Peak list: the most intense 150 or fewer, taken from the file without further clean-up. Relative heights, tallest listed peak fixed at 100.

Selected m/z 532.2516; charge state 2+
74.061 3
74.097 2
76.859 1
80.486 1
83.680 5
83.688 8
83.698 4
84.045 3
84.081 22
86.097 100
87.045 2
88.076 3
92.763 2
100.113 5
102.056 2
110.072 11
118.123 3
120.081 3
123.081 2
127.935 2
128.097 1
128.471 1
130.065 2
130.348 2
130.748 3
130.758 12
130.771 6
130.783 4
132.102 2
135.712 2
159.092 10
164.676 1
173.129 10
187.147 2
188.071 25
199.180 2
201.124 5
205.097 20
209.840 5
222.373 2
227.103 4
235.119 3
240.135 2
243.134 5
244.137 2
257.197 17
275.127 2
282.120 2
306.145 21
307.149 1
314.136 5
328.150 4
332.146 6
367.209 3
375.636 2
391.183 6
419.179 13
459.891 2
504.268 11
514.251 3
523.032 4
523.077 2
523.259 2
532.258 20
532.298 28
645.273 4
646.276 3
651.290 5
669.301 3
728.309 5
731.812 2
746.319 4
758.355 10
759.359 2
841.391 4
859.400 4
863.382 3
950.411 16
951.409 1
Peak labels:
| m/z | ion |
|---|---|
| 205.097 | y1 |
| 306.145 | y2 |
| 669.301 | y5 |
| 863.382 | y7 |
| 950.411 | y8 |
| 201.124 | b2 |
| 758.355 | b7 |
| 859.400 | b8 |
| 651.290 | y5-H2O |
| 240.135 | b3-H2O |
| 514.251 | b5-H2O |
| 841.391 | b8-H2O |
| 173.129 | a2 |
| 227.103 | internal PE |
| 235.119 | internal HP |
| 275.127 | internal HH |
| 282.120 | internal SGH |
| 328.150 | internal PET |
| 332.146 | internal GHH |
| 419.179 | internal SGHH |
| 74.061 | T immonium |
| 84.045 | E-H2O immonium |
| 86.097 | L/I immonium |
| 102.056 | E immonium |
| 110.072 | H immonium |
| 159.092 | W immonium |
| 307.149 | y2 M+1 |
| 759.359 | b7 M+1 |
| 951.409 | y8 M+1 |
Candidate: ISGHHPETW
Reliability: 99%
Lower-ranked matches: none
Calculated monoisotopic mass: 1062.4883 Da
Cleavages seen: 5 of 8
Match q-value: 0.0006
Protein match: Ubiquitin-conjugating enzyme E2 J1 (UBE2J1, Q9Y385)
Precursor neutral mass: 1062.489 Da
Residues the ladder does not order: G3-H4, H5-E7

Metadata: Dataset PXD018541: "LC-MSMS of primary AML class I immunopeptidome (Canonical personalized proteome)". Sample source (organism): Homo sapiens. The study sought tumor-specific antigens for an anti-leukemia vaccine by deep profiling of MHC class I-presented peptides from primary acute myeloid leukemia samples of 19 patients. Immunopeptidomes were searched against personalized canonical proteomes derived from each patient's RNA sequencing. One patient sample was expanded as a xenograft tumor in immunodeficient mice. Recorded for this sample: material: leukemic blasts; clinical group: acute myeloid leukemia; extract: MHC class I peptides. Undigested sample; no protease applied. The spectra were recorded on Q Exactive HF.